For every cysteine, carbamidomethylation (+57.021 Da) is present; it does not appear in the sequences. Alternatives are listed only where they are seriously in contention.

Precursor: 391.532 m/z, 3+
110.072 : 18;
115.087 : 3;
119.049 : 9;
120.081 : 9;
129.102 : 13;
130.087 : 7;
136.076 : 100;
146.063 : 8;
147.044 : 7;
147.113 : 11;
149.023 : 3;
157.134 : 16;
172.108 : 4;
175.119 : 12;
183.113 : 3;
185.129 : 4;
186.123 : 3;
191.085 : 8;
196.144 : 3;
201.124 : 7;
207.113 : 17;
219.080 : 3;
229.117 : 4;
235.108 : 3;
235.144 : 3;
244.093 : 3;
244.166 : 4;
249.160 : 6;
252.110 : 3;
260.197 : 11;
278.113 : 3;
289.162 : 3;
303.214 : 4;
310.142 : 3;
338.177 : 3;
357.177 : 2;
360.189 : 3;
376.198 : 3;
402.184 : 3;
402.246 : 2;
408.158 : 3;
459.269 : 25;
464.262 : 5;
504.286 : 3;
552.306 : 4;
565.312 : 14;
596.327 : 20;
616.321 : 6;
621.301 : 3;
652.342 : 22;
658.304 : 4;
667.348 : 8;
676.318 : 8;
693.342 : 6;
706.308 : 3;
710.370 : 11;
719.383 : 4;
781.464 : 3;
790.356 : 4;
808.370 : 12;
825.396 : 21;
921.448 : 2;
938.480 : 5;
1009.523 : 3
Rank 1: YAIDNHGLNR 99%
Formula: C50H77N17O16 | Intensity explained: 55% | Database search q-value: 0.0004 | Order not shown by the fragments: none
Explained peaks: immonium Y 136.08, y4 459.27, y7 825.40, y5 596.33, immonium H 110.07, a2 207.11, int AI-CO 157.13, y7-NH3 808.37, y1 175.12, y6 710.37, int ID-CO 201.12, y6-NH3 693.34, y8 938.48, int AI 185.13, int ID 229.12, y9 1009.52, b2 235.11, int NH 252.11, y2 289.16, y3 402.25, y8-NH3 921.45

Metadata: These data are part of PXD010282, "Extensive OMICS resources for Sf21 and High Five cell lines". The study covers Spodoptera frugiperda and Trichoplusia ni. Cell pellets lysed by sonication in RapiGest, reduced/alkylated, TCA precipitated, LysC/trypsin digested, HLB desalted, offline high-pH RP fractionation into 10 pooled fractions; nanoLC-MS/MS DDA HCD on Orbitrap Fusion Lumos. Experimental condition: strain: Sf21; material: cells; extract: tryptic peptides, high pH reversed-phase prefractionated; method: MaxQuant Andromeda peak list, HCD FTMS. The proteins underwent trypsin digestion. Multiply charged fragments may be listed at their singly charged m/z, since the data were charge-deconvoluted.